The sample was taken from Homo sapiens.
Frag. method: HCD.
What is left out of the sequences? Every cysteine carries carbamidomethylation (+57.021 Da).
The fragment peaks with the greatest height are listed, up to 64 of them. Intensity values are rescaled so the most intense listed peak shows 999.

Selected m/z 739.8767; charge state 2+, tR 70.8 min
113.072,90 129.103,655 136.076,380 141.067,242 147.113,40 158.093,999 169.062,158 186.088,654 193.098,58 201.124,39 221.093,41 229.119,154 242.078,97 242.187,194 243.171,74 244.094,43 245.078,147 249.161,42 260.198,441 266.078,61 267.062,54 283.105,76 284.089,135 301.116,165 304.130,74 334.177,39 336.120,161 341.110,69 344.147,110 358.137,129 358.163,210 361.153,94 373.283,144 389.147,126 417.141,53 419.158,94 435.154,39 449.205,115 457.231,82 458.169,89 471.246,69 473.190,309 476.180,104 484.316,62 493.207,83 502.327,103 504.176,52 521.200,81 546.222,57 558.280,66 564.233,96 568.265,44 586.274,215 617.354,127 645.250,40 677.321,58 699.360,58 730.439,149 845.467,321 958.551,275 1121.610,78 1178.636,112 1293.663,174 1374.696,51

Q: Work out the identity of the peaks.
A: 260.198 (y2 +KI) | 373.283 (y3 +L) | 502.327 (y4 +E) | 617.354 (y5 +D) | 730.439 (y6 +L) | 845.467 (y7 +D) | 958.551 (y8 +I) | 1121.610 (y9 +Y) | 1178.636 (y10 +G) | 1293.663 (y11 +D) | 186.088 (b2 +NA) | 301.116 (b3 +D) | 358.137 (b4 +G) | 521.200 (b5 +Y) | 242.187 (y2-H2O) | 243.171 (y2-NH3) | 484.316 (y4-H2O) | 169.062 (b2-NH3) | 283.105 (b3-H2O) | 284.089 (b3-NH3) | 341.110 (b4-NH3) | 504.176 (b5-NH3) | 158.093 (a2) | 493.207 (a5) | 193.098 (internal-GY-CO) | 201.124 (internal-ID-CO) | 221.093 (internal-GY) | 229.119 (internal-ID) | 244.094 (internal-ADG) | 245.078 (internal-DE) | 334.177 (internal-GYI) | 336.120 (internal-DGY) | 344.147 (internal-DLD) | 358.163 (internal-LDE) | 449.205 (internal-DGYI) | 457.231 (internal-IDLD) | 471.246 (internal-LDEL) | 473.190 (internal-DLDE) | 136.076 (immonium Y)

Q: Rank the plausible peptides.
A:
1) NADGYIDLDELKI (prob. 0.99)

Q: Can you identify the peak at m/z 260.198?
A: For m/z 260.198, the assignment is y2: the last 2 residues (KI), charge 1+.

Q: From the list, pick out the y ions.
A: y2, y3, y4, y5, y6, y7, y8, y9, y10 and y11.

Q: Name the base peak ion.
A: You are looking at a2 at m/z 158.093, which corresponds to the first 2 residues (NA), charge 1+, minus CO.